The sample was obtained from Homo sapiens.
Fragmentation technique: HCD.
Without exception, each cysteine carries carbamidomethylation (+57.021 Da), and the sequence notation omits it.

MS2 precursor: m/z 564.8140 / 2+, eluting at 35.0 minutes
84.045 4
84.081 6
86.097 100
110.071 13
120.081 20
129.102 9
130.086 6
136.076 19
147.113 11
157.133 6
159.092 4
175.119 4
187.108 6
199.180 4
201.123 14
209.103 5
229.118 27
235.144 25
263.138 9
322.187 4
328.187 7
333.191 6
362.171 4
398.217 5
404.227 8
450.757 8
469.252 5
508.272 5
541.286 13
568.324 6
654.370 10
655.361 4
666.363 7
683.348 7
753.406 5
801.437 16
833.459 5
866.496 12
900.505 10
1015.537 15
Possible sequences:
#1 IDVFLHAWK (confidence 99%)
Modified residues: none | Precursor mass error: +0.6 ppm | Share of listed intensity explained: 73% | Protein match: Endoplasmic reticulum mannosyl-oligosaccharide 1,2-alpha-mannosidase (MAN1B1, Q9UKM7) | Position in protein: 254-262 | Species: Homo sapiens | Observed mass: 1127.613 Da
Fragment annotation:
84.081  K-NH3 immonium
86.097  L/I immonium
110.071  H immonium
120.081  F immonium
129.102  y1-H2O+
130.086  y1-NH3+
147.113  y1+
159.092  W immonium
201.123  a2+
209.103  HA internal
229.118  b2+
322.187  LHA internal
328.187  b3+
333.191  y2+
362.171  DVF internal
398.217  FLH internal
404.227  y3+
450.757  y7++
469.252  FLHA internal
508.272  y8++
541.286  y4+
654.370  y5+
801.437  y6+
900.505  y7+
1015.537  y8+